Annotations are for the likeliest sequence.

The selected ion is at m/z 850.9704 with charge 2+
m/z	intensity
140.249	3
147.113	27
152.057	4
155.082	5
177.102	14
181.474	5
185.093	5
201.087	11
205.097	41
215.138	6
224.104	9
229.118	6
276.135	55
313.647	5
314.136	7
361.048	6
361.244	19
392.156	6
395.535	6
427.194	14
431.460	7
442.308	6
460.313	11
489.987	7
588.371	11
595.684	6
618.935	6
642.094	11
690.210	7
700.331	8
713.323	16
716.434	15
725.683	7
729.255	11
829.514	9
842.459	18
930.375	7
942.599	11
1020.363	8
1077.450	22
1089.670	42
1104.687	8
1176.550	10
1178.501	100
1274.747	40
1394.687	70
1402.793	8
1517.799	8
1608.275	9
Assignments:
147.113	y1 +K
361.244	y3 +TL
460.313	y4 +V
588.371	y5 +Q
716.434	y6 +Q
829.514	y7 +I
942.599	y8 +L
1089.670	y9 +F
1274.747	y11 +GQ
1402.793	y12 +Q
155.082	b2 +GP
427.194	b5 +SGQ
224.104	b3-H2O
842.459	parent-NH3²⁺
Rank 1: GPSGQGQFLIQQVTLK, almost certain
Modified residues: none
Calculated monoisotopic mass: 1699.9257 Da
Error: +0.3 ppm
Intensity explained: 32%
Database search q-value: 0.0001
Species: Mus musculus
Measured neutral mass: 1699.926 Da

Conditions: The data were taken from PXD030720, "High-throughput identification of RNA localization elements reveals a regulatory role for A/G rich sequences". Source species: Mus musculus. Experimental condition: material: RNA pull-down eluate from differentiated neuronal cell lysate; extract: desthiobiotinylated RNA affinity purification. Cleavage enzyme: trypsin. Recorded on Q Exactive HF. Charge deconvolution was applied to those fragments whose charge was readable.